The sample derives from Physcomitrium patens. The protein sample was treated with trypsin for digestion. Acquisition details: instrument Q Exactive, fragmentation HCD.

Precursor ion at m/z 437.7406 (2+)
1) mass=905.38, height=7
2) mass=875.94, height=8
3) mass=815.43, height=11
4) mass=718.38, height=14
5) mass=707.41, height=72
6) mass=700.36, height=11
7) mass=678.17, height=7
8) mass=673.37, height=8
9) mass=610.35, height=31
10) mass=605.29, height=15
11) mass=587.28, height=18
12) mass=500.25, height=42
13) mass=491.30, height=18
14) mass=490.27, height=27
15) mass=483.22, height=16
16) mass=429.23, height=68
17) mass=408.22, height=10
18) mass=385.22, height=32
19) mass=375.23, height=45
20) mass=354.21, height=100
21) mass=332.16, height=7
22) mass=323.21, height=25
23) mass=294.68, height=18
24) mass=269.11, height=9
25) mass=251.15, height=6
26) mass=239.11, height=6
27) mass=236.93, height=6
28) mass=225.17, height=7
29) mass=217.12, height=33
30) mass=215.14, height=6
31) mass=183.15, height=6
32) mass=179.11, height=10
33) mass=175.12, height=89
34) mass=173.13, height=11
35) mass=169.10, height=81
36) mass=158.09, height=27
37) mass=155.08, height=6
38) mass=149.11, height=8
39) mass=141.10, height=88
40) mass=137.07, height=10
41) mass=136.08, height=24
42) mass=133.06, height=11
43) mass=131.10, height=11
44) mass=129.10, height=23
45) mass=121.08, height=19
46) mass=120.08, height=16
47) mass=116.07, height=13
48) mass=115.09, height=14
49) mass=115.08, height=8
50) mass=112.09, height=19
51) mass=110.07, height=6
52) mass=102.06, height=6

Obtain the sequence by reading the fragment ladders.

Given a precursor m/z of 437.7406 and a charge of 2+, the neutral mass equals 873.467 Da.

The y series is read from the C-terminus and starts from water plus a proton (19.018):
y1 175.12: +156.10 = R
y3 375.23: +200.11 = a gap that could be L/I + S, or T + V
y4 490.27: +115.04 = D
y5 605.29: +115.02 = D
y6 718.38: +113.09 = L/I
The last y ion falls 156.09 short of MH+, which corresponds to R

Stepping through the b ions from the N-terminus, beginning from a proton (1.007):
b 385.22: +384.21 = an unresolved gap
b 500.25: +115.03 = D
b 587.28: +87.03 = S
b 700.36: +113.08 = L/I
The last b ion falls 156.10 short of MH+ minus water, which corresponds to R

The spectrum is assigned to RLDDSLR, calculated mass 873.467 Da. Telling L from I takes more than these masses.

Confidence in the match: 99%
Fragment ions:
* 112.09 = imm(R-NH3)
* 158.09 = y1-NH3
* 175.12 = y1
* 375.23 = y3
* 385.22 = b3
* 429.23 = precursor-NH3(2+)
* 483.22 = b4-NH3
* 490.27 = y4
* 500.25 = b4
* 587.28 = b5
* 605.29 = y5
* 700.36 = b6
* 718.38 = y6